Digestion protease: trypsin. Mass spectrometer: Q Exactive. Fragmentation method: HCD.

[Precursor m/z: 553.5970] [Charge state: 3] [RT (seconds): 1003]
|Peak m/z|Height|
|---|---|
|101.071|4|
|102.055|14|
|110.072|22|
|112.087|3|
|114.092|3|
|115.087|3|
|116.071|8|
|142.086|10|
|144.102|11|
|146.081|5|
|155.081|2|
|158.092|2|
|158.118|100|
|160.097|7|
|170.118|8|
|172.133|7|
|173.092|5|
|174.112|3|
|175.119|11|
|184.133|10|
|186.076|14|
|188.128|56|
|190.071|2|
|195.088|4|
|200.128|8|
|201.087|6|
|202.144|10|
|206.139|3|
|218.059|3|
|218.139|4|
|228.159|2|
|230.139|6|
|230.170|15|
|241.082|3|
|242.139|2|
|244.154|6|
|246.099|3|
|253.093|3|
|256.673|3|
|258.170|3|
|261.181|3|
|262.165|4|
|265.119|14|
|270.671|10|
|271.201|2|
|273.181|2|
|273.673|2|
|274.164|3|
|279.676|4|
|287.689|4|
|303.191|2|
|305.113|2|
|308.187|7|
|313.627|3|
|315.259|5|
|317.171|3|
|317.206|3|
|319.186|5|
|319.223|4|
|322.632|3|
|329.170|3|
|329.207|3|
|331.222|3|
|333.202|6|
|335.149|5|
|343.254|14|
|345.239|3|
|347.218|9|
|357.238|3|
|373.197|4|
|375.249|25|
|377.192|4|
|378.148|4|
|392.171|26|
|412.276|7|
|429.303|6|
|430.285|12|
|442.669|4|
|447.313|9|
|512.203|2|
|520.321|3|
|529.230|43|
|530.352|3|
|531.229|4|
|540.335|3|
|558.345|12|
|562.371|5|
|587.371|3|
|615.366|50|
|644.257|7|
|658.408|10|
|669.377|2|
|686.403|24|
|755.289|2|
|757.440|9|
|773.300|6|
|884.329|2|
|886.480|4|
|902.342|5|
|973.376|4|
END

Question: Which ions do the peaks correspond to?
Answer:
mz,ion
101.071,immonium Q
102.055,immonium E
110.072,immonium H
112.087,immonium R-NH3
158.092,y1-NH3
175.119,y1
230.170,intact tag
265.119,y4 2+
313.627,y5-H2O 2+
315.259,a1
322.632,y5 2+
335.149,y2
343.254,b1
378.148,y6-H2O 2+
392.171,y3
412.276,b2-H2O
430.285,b2
442.669,y7-H2O 2+
512.203,y4-NH3
529.230,y4
530.352,a3
540.335,b3-H2O
558.345,b3
587.371,a4
615.366,b4
644.257,y5
658.408,a5
669.377,b5-NH3
686.403,b5
755.289,y6-H2O
757.440,b6
773.300,y6
884.329,y7-H2O
886.480,b7
902.342,y7
973.376,y8

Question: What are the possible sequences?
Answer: (tmt)-LSQGAAEEDHGC(cam)R (near certain, 99%)

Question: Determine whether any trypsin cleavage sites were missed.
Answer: Zero.